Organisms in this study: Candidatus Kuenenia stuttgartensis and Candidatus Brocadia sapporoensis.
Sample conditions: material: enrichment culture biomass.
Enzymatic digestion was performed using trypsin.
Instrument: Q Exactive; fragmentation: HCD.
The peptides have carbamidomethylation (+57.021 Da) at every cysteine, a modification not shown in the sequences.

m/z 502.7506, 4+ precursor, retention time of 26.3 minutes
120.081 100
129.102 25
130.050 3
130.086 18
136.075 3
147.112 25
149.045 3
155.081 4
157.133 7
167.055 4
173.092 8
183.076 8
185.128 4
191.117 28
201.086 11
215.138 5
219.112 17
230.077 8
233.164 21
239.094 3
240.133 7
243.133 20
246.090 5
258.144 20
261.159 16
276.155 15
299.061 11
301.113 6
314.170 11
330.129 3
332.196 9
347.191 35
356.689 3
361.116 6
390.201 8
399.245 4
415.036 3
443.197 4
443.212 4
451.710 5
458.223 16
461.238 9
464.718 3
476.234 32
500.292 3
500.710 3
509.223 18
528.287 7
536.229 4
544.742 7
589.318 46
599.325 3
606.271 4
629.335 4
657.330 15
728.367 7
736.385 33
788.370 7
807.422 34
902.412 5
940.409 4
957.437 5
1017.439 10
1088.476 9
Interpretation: RKNEEMNDAIAFLEAEK, 0.99
Calculated monoisotopic mass: 2006.9731 Da
Precursor error: +0.1 ppm
Share of listed intensity explained: 91%
Backbone bonds with an ion: 14 of 16
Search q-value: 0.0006
Protein match: Uncharacterized protein (KsCSTR_14590, Q1Q1C8)
Protein positions: 99-115
Order not fixed by the main ion series: R1-N3
Ions assigned:
120.081 100 imm(F)
129.102 25 y1-H2O
130.050 3 none
130.086 18 y1-NH3
136.075 3 none
147.112 25 y1
149.045 3 none
155.081 4 none
157.133 7 int. AI-CO
167.055 4 none
173.092 8 int. EA-CO
183.076 8 int. EA-H2O
185.128 4 int. AI
191.117 28 int. AF-CO
201.086 11 int. EA
215.138 5 int. LE-CO
219.112 17 int. AF
230.077 8 int. ND
233.164 21 int. FL-CO
239.094 3 none
240.133 7 none
243.133 20 int. LE
246.090 5 int. MN
258.144 20 y2-H2O
261.159 16 int. FL
276.155 15 y2
299.061 11 none
301.113 6 int. NDA
314.170 11 int. LEA
330.129 3 int. EAE
332.196 9 int. IAF
347.191 35 y3
356.689 3 none
361.116 6 int. MND
390.201 8 int. FLE
399.245 4 b3
415.036 3 none
443.197 4 b7-NH3++
443.212 4 int. LEAE
451.710 5 b7++
458.223 16 y4-H2O
461.238 9 int. AFLE
464.718 3 none
476.234 32 y4
500.292 3 a4
500.710 3 b8-NH3++
509.223 18 b8++
528.287 7 b4
536.229 4 b9-NH3++
544.742 7 b9++
589.318 46 y5
599.325 3 none
606.271 4 none
629.335 4 a5
657.330 15 b5
728.367 7 none
736.385 33 y6
788.370 7 b6
807.422 34 y7
902.412 5 b7
940.409 4 none
957.437 5 none
1017.439 10 b8
1088.476 9 b9